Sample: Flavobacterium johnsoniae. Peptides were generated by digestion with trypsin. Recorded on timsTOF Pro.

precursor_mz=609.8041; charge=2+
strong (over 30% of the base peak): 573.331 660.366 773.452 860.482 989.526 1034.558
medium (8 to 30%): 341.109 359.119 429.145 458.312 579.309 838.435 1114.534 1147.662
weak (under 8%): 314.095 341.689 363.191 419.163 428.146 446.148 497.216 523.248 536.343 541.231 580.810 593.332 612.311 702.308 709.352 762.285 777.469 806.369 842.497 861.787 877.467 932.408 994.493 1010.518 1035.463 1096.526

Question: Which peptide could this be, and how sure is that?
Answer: NDESLSDAVIR
Estimated confidence: 99%

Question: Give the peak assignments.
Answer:
  660.366 y6
  860.482 y8
  773.452 y7
  989.526 y9
  573.331 y5
  359.119 b3
  458.312 y4
  341.109 b3-H2O
  428.146 b4-H2O
  446.148 b4
  541.231 b5-H2O

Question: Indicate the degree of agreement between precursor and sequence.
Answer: Calculation gives m/z 609.8017, hence an error of +4.0 ppm.

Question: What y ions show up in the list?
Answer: y4, y5, y6, y7, y8 and y9.